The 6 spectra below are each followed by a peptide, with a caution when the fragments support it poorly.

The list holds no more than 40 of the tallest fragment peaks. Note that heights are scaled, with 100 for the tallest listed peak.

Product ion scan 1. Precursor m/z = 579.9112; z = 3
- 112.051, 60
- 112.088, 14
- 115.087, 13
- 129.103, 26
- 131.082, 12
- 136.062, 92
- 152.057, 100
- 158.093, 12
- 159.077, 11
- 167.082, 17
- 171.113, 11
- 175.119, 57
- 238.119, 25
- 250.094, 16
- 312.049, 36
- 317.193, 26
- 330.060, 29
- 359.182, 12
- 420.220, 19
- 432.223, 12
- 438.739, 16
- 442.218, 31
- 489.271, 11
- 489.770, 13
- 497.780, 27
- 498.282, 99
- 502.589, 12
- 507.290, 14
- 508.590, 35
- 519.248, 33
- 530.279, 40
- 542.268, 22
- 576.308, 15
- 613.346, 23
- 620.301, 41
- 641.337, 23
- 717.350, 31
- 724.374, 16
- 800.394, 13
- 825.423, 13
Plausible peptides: {"SASRAS[+79.9663]VTT[+79.9663]PTSDAAR": 0.50, "SAS[+79.9663]RASVTT[+79.9663]PTSDAAR": 0.30, "S[+79.9663]ASRASVTT[+79.9663]PTSDAAR": 0.05}
From protein: ELK domain-containing protein (NCU04826, Q7S6K9)
Explained peaks under the best match: 112.088 is imm(R-NH3), 131.082 is a2, 158.093 is y1-NH3, 159.077 is b2, 175.119 is y1, 317.193 is y3, 359.182 is y7^2, 432.223 is y4, 519.248 is y5, 542.268 is b6-H3PO4, 620.301 is y6, 641.337 is b7-H3PO4, 717.350 is y7, 800.394 is y8-H3PO4

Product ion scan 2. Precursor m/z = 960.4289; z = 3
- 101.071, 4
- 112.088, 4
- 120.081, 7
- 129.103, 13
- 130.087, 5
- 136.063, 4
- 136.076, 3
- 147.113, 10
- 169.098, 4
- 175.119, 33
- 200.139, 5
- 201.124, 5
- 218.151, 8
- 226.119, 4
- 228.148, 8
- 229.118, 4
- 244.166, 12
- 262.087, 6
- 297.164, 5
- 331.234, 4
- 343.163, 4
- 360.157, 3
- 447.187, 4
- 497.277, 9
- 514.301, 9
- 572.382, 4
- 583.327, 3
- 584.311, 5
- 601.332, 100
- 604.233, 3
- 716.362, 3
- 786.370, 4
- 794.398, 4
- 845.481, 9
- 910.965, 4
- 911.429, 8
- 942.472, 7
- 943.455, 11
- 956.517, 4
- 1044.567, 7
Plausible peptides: {"RAS[+79.9663]S[+79.9663]SANGVM[+15.9949]NINDLEAQGTDLQIAK": 0.40, "RAS[+79.9663]SS[+79.9663]ANGVM[+15.9949]NINDLEAQGTDLQIAK": 0.35, "RASS[+79.9663]S[+79.9663]ANGVM[+15.9949]NINDLEAQGTDLQIAK": 0.15}
From protein: DUF6699 domain-containing protein (NCU05498, Q7S6U1)
Explained peaks under the best match: 101.071 is imm(Q), 112.088 is imm(R-NH3), 129.103 is y1-H2O, 130.087 is y1-NH3, 147.113 is y1, 200.139 is y2-H2O, 201.124 is y2-NH3, 218.151 is y2, 228.148 is b2, 297.164 is b3-H3PO4, 331.234 is y3, 572.382 is y5, 845.481 is y8, 956.517 is y9-NH3, 1044.567 is y10

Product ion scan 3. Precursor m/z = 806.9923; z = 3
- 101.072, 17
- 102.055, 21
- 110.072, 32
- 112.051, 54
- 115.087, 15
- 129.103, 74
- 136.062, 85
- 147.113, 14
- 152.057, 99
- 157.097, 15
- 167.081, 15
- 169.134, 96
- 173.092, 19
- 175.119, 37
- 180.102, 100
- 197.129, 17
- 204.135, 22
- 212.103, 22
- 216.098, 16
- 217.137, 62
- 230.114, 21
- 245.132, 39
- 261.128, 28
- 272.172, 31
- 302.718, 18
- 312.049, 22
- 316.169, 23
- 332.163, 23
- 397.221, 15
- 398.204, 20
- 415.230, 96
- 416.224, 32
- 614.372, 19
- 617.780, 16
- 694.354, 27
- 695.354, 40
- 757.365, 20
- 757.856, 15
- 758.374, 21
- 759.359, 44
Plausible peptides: {"LMAAT[+79.9663]QEESDEEM[+15.9949]EDAKPNGK": 0.80, "LM[+15.9949]AATQEES[+79.9663]DEEMEDAKPNGK": 0.05}
From protein: FK506-binding protein 4 (fkr-4, Q7SCN0)
Explained peaks under the best match: 101.072 is imm(Q), 102.055 is imm(E), 129.103 is y1-H2O, 147.113 is y1, 204.135 is y2, 217.137 is a2, 245.132 is b2, 316.169 is b3, 397.221 is y4-H2O, 398.204 is y4-NH3, 415.230 is y4

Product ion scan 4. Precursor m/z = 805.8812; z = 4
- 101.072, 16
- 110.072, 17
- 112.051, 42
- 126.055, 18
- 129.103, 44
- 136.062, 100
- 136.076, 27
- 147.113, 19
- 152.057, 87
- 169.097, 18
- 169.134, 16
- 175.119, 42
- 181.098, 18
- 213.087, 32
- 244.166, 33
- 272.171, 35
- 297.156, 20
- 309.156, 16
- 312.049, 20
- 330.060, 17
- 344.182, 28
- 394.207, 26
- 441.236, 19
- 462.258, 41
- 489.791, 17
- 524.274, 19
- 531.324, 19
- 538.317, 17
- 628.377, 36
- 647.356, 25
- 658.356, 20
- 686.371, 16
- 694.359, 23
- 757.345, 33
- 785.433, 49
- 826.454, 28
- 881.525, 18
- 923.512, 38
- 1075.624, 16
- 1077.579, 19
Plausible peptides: {"KNS[+79.9663]TLSITSNANNQPPAQVAT[+79.9663]PPAQQQVR": 0.15, "KNSTLS[+79.9663]ITSNANNQPPAQVAT[+79.9663]PPAQQQVR": 0.15, "KNSTLSITS[+79.9663]NANNQPPAQVAT[+79.9663]PPAQQQVR": 0.10, "KNST[+79.9663]LSITSNANNQPPAQVAT[+79.9663]PPAQQQVR": 0.10}
Explained peaks under the best match: 101.072 is imm(Q), 175.119 is y1, 297.156 is int PAQ, 394.207 is int QPPA, 462.258 is y8^2, 658.356 is y5, 785.433 is y15-H3PO4^2, 826.454 is y7, 923.512 is y8, 1077.579 is y10-H3PO4

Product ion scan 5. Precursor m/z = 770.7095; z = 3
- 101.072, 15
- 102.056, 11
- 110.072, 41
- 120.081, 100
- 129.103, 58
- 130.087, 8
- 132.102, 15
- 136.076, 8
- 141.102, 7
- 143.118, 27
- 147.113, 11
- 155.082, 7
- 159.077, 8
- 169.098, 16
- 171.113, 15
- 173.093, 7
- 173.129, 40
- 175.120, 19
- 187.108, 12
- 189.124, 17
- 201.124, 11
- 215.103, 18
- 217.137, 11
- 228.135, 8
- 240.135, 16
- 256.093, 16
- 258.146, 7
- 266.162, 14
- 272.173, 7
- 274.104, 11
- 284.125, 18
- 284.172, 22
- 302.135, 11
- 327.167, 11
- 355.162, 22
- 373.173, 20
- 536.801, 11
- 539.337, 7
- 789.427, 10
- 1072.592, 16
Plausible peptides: {"VDSAVQGLEATS[+79.9663]PPKESHIHK": 0.80, "VDSAVQGLEAT[+79.9663]SPPKESHIHK": 0.10}
From protein: DUF6699 domain-containing protein (NCU05498, Q7S6U1)
Explained peaks under the best match: 101.072 is imm(Q), 102.056 is imm(E), 110.072 is imm(H), 129.103 is y1-H2O, 130.087 is y1-NH3, 147.113 is y1, 187.108 is a2, 215.103 is b2, 240.135 is int SAV-H2O, 256.093 is int DSA-H2O, 258.146 is int SAV, 266.162 is y2-H2O, 274.104 is int DSA, 284.125 is b3-H2O, 284.172 is y2, 302.135 is b3, 355.162 is b4-H2O, 373.173 is b4, 536.801 is y9^2, 1072.592 is y9

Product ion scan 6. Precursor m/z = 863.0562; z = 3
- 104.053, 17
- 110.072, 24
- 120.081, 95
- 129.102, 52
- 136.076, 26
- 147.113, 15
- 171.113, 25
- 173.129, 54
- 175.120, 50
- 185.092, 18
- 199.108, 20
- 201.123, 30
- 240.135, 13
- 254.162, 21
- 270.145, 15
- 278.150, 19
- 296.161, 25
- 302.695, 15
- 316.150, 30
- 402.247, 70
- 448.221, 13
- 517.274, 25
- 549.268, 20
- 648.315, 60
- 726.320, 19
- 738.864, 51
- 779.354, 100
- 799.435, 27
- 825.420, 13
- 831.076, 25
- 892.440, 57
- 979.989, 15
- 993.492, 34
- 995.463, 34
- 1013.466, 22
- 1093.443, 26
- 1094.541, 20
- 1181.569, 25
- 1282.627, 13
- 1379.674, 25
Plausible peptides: {"SIS[+79.9663]PSHTGYTPPTSTTLMMDNLR": 0.80, "SISPS[+79.9663]HTGYTPPTSTTLMMDNLR": 0.05, "SISPSHT[+79.9663]GYTPPTSTTLMMDNLR": 0.05}
From protein: PAP2 domain-containing protein (NCU02755, Q7SCX9)
Explained peaks under the best match: 104.053 is imm(M), 110.072 is imm(H), 136.076 is imm(Y), 171.113 is int TP-CO, 173.129 is a2, 175.120 is y1, 185.092 is int PS, 199.108 is int TP, 201.123 is b2, 270.145 is b3-H3PO4, 278.150 is int TPP-H2O, 296.161 is int TPP, 316.150 is y5-NH3^2, 402.247 is y3, 517.274 is y4, 648.315 is y5, 738.864 is y13^2, 779.354 is y6, 892.440 is y7, 993.492 is y8, 1013.466 is b10-H3PO4, 1094.541 is y9, 1181.569 is y10, 1282.627 is y11, 1379.674 is y12

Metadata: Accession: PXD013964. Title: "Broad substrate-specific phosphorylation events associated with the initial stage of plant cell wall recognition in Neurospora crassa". This sample is of Neurospora crassa origin. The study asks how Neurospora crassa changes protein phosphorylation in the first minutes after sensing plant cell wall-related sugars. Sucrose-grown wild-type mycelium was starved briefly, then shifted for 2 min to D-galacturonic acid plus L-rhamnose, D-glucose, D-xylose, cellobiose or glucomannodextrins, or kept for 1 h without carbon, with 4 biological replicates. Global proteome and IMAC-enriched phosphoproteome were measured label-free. Cleaved with trypsin. Tandem mass spectra were obtained on Q Exactive.